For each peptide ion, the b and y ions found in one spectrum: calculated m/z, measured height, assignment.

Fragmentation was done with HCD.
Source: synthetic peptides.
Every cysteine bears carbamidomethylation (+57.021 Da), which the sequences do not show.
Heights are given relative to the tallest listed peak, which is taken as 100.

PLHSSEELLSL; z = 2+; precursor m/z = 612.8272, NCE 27
110.071		1 [Imm-H]
132.102		16 [y1]
211.144		1 [b2]
219.134		81 [y2]
326.158		1 [b6++]
332.218		7 [y3]
348.203		3 [b3]
390.680		9 [b7++]
435.235		2 [b4]
445.302		1 [y4]
447.222		38 [b8++]
503.764		15 [b9++]
522.267		2 [b5]
547.280		22 [b10++]
651.310		4 [b6]
780.352		32 [b7]
893.436		100 [b8]
1006.520		67 [b9]
1093.552		9 [b10]

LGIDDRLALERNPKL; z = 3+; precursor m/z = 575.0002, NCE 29
132.102		8 [y1]
171.113		12 [b2]
260.197		1 [y2]
284.197		1 [b3]
314.200		2 [y5++]
335.680		1 [b6++]
357.250		3 [y3]
378.722		1 [y6++]
392.222		1 [b7++]
399.224		3 [b4]
427.740		1 [b8++]
435.264		1 [y7++]
470.782		1 [y8++]
471.293		1 [y4]
484.282		1 [b9++]
514.251		1 [b5]
605.375		8 [y10++]
626.854		2 [b11++]
662.888		17 [y11++]
670.352		2 [b6]
683.875		11 [b12++]
720.402		28 [y12++]
756.436		3 [y6]
776.944		22 [y13++]
783.436		1 [b7]
796.449		21 [b14++]
805.455		100 [y14++]
854.473		4 [b8]
869.520		2 [y7]
940.557		1 [y8]
967.557		1 [b9]
1053.641		1 [y9]
1096.600		1 [b10]

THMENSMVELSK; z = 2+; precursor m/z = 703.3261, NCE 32
147.113		35 [y1]
234.145		31 [y2]
239.114		100 [b2]
347.229		28 [y3]
370.154		23 [b3]
476.271		21 [y4]
499.197		10 [b4]
652.802		29 [y11++]
831.312		14 [b7]
907.455		10 [y8]
930.381		16 [b8]
1036.498		26 [y9]
1059.423		16 [b9]
1167.538		35 [y10]

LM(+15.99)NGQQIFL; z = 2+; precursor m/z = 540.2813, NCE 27
132.102		34 [y1]
279.170		97 [y2]
560.250		17 [b5]
648.372		14 [y5]
688.308		100 [b6]
801.392		45 [b7]

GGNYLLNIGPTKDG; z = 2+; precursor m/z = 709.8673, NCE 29
115.050		6 [b2]
191.066		3 [y2]
229.093		46 [b3]
319.161		24 [y3]
392.156		29 [b4]
420.209		5 [y4]
505.241		20 [b5]
517.262		41 [y5]
574.283		100 [y6]
595.824		2 [y11++]
618.325		8 [b6]
687.367		32 [y7]
732.367		3 [b7]
801.410		56 [y8]
845.452		10 [b8]
902.473		3 [b9]
914.494		73 [y9]
1027.578		46 [y10]
1100.573		1 [b11]
1190.642		11 [y11]

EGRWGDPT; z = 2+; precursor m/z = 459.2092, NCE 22
120.066		2 [y1]
187.071		1 [b2]
217.118		100 [y2]
332.145		4 [y3]
343.172		3 [b3]
351.154		3 [b6++]
389.167		1 [y4]
394.688		1 [y7++]
399.680		12 [b7++]
529.252		2 [b4]
575.246		1 [y5]
586.273		5 [b5]
701.300		82 [b6]
731.347		1 [y6]
788.369		1 [y7]
798.353		3 [b7]

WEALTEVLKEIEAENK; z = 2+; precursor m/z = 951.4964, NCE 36
147.113		33 [y1]
261.156		53 [y2]
316.129		100 [b2]
387.166		76 [b3]
390.198		7 [y3]
461.235		37 [y4]
590.278		14 [y5]
703.362		25 [y6]
829.409		8 [b7]
832.405		29 [y7]
942.493		11 [b8]
960.500		31 [y8]
1073.584		24 [y9]
1172.652		11 [y10]
1301.695		12 [y11]
1402.742		8 [y12]

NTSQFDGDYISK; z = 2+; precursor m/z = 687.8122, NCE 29
147.113		8 [y1]
216.098		100 [b2]
234.145		40 [y2]
303.130		6 [b3]
347.229		14 [y3]
431.188		5 [b4]
472.722		1 [y8++]
510.292		20 [y4]
536.751		3 [y9++]
578.257		4 [b5]
625.319		4 [y5]
630.791		2 [y11++]
682.341		34 [y6]
693.284		2 [b6]
797.368		45 [y7]
865.332		1 [b8]
944.436		72 [y8]
1028.396		1 [b9]
1072.495		20 [y9]
1159.527		54 [y10]
1260.574		1 [y11]

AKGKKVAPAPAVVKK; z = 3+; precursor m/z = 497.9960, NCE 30
147.113		19 [y1]
200.139		16 [b2]
237.176		1 [y4++]
257.161		1 [b3]
275.208		12 [y2]
306.713		8 [b6++]
321.221		100 [y6++]
342.232		28 [b7++]
356.739		2 [y7++]
374.276		8 [y3]
385.256		4 [b4]
390.758		25 [b8++]
405.266		38 [y8++]
426.277		55 [b9++]
440.784		6 [y9++]
473.345		8 [y4]
474.803		6 [b10++]
490.319		1 [y10++]
510.322		9 [b11++]
513.351		5 [b5]
544.382		10 [y5]
554.366		4 [y11++]
559.856		11 [b12++]
609.390		6 [b13++]
612.419		5 [b6]
618.414		1 [y12++]
641.434		46 [y6]
646.924		19 [y13++]
673.438		2 [b14++]
683.456		18 [b7]
710.972		1 [y14++]
712.472		6 [y7]
780.509		2 [b8]
809.524		16 [y8]
851.546		14 [b9]
880.561		4 [y9]
979.630		2 [y10]
1019.636		1 [b11]
1107.725		1 [y11]
1118.704		1 [b12]
1217.773		1 [b13]